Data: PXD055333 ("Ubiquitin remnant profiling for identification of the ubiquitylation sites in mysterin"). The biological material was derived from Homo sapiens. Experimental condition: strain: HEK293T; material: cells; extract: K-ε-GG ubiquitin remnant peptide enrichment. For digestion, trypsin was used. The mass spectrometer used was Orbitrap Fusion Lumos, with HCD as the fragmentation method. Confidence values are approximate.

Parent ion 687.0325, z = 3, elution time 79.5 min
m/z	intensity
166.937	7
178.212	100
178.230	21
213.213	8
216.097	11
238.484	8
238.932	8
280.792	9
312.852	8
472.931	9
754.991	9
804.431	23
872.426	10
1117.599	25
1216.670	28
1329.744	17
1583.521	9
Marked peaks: y7 (804.431), y9 (1117.599), y10 (1216.670), y11 (1329.744), b3 (216.097)
Candidates: {"SGASEANLIVAK[+114.0429]SWADVVK": 0.90}
Modifications: a diglycine remnant of ubiquitin on K12; Molecular formula: C90H147N25O30; Bonds covered: 5 of 18; Taxon: Homo sapiens; Residues the ladder does not order: S1-A3, S4-L8, A11-K12, S13-K19